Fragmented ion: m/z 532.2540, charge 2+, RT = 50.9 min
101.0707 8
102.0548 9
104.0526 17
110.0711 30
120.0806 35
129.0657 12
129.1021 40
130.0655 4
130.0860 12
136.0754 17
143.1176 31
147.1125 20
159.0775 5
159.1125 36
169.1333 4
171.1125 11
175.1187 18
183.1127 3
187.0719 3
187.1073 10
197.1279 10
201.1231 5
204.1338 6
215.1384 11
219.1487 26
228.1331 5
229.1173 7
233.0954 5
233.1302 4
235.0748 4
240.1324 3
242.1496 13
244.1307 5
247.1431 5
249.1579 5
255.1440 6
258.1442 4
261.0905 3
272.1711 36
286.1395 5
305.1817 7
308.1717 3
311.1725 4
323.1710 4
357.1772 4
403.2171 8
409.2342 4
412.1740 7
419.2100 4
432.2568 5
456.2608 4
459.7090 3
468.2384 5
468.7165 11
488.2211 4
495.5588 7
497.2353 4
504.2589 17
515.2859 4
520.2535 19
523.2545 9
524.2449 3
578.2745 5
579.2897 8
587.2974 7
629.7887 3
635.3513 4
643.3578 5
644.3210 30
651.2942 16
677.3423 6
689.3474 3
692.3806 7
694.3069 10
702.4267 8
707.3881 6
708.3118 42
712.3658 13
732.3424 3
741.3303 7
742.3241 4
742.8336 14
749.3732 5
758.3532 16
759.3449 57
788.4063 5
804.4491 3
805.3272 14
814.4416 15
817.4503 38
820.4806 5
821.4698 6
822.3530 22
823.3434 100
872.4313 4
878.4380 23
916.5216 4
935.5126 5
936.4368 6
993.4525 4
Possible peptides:
#1 AGLNGMTM[Oxidation]PR, probability 0.60
#2 AGLNGM[Oxidation]TMPR, probability 0.40
Same sequence; the site is what is uncertain.
Neutral mass: 1062.493 Da
What each peak is, assuming the first:
* 175.1187 = y1
* 272.1711 = y2
* 419.2100 = y3
* 520.2535 = y4
* 651.2942 = y5
* 708.3118 = y6
* 822.3530 = y7
* 129.0657 = b2
* 242.1496 = b3
* 255.1440 = y2-NH3
* 587.2974 = y5-CH4SO
* 644.3210 = y6-CH4SO
* 805.3272 = y7-NH3
* 459.7090 = y8-NH3++
* 488.2211 = y9-NH3++
* 101.0707 = a2
* 104.0526 = imm(M)

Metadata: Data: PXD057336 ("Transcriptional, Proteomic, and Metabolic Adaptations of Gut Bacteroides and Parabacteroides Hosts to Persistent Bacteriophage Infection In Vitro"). Proteins were subjected to digestion with trypsin. These are HCD spectra acquired on Orbitrap Exploris 480.